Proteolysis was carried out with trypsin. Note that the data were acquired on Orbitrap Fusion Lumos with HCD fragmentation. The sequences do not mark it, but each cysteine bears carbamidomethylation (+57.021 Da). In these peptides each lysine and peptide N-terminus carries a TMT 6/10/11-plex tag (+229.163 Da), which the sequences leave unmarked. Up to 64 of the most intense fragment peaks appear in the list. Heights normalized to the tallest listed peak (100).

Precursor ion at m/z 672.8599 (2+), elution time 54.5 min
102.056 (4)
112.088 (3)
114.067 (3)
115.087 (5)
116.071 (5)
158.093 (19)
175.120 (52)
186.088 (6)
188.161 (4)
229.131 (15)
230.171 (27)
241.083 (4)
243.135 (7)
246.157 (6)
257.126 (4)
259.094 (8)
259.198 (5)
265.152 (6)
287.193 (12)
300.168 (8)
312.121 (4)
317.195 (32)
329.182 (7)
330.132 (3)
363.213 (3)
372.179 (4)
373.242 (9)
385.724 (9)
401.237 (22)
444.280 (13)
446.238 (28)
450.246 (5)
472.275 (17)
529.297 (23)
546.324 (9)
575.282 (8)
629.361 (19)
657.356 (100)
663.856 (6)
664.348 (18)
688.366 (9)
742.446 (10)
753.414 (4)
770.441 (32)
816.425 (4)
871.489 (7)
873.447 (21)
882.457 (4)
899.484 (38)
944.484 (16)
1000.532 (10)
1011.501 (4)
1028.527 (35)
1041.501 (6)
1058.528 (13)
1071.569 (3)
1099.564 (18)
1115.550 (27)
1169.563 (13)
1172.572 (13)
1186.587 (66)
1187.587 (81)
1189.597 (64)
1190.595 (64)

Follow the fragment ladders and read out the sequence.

The precursor ion at m/z 672.8599 carries charge 2+, so its neutral mass is 1343.705 Da.

From the C-terminus, the y series, with water plus one proton (19.018) as its origin:
y1 175.120: +156.102 = R
y2 246.157: +71.037 = A
y3 317.195: +71.038 = A
y4 446.238: +129.043 = E
y5 575.282: +129.044 = E
y6 688.366: +113.084 = L/I
y7 816.425: +128.059 = Q
y8 873.447: +57.022 = G
y9 944.484: +71.037 = A
y10 1058.528: +114.044 = N
MH+ - last y ion: 286.18 = G with the terminal +229.16

Take a proton (1.007) as the start and read the b series from the N-terminus:
b1 287.193: +286.186 = G with the terminal +229.16
b2 401.237: +114.044 = N
b3 472.275: +71.038 = A
b4 529.297: +57.022 = G
b5 657.356: +128.059 = Q
b6 770.441: +113.085 = L/I
b7 899.484: +129.043 = E
b8 1028.527: +129.043 = E
b9 1099.564: +71.037 = A
Whole peptide (MH+, less water) minus the last b ion: 227.14 = possibly A + R, or L/I + N, or Q + V (order not shown)

The match is the peptide GNAGQIEEAAR. Its calculated mass is 1343.700 Da. Telling L from I takes more than these masses.

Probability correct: 0.99
Interpreted peaks:
mz,ion
102.056,E immonium
112.088,R-NH3 immonium
158.093,y(1)-NH3+
175.120,y(1)+
186.088,internal-NA
229.131,y(2)-NH3+
230.171,whole tag
241.083,internal-EE-H2O
243.135,internal-IE
246.157,y(2)+
257.126,internal-AGQ
259.094,internal-EE
259.198,a(1)+
287.193,b(1)+
300.168,y(3)-NH3+
312.121,internal-EEA-H2O
317.195,y(3)+
330.132,internal-EEA
372.179,internal-IEE
373.242,a(2)+
401.237,b(2)+
444.280,a(3)+
446.238,y(4)+
472.275,b(3)+
529.297,b(4)+
575.282,y(5)+
629.361,a(5)+
657.356,b(5)+
663.856,p-H2O++
664.348,p-NH3++
688.366,y(6)+
742.446,a(6)+
753.414,b(6)-NH3+
770.441,b(6)+
816.425,y(7)+
871.489,a(7)+
873.447,y(8)+
882.457,b(7)-NH3+
899.484,b(7)+
944.484,y(9)+
1000.532,a(8)+
1011.501,b(8)-NH3+
1028.527,b(8)+
1041.501,y(10)-NH3+
1058.528,y(10)+
1071.569,a(9)+
1099.564,b(9)+